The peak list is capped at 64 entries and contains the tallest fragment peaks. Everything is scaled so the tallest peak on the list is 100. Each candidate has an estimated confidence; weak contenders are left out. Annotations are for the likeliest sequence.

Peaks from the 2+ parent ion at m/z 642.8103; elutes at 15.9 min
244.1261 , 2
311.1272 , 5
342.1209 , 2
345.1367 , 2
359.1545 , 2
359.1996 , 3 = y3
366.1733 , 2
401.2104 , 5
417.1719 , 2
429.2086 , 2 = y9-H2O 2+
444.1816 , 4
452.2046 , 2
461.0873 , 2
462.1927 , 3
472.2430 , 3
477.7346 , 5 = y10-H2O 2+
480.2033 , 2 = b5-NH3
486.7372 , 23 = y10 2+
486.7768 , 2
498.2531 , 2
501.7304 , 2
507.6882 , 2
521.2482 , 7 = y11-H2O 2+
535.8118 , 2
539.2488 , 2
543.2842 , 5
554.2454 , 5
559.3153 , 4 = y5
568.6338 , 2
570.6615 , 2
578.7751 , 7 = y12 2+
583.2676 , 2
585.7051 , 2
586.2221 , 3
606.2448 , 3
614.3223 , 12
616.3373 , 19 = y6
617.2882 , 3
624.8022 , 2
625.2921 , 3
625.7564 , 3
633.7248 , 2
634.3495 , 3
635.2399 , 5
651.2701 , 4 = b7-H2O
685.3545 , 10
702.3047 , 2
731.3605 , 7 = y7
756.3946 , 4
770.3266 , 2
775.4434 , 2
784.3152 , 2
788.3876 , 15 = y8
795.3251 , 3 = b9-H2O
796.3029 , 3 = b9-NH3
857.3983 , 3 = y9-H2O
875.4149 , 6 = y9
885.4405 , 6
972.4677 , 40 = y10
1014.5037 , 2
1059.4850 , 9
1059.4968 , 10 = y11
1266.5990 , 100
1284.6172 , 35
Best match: QPSPSGDGSLSPR (0.99)
PTMs: none | Chemical formula: C52H85N17O21 | Monoisotopic mass: 1283.6106 Da | Precursor error: -3.5 ppm | Cleavages seen: 9 of 12 | Species: Bos taurus | Residues the ladder does not order: S9-L10, S11-R13

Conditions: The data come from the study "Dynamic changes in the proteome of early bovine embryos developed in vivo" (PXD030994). Sample: Bos taurus. The study follows proteome changes across preimplantation development of bovine embryos produced in vivo in superovulated, inseminated donor cows. Pools of embryos at successive stages (8-12 cell, morula, compact morula, blastocyst in these runs) were compared by label-free spectral counting, with pairwise comparisons between consecutive stages. Recorded for this sample: strain: Holstein (donor dams); material: pooled embryos; setting: developed in vivo; time: blastocyst. The peptides result from digestion with trypsin. Acquired on timsTOF Pro.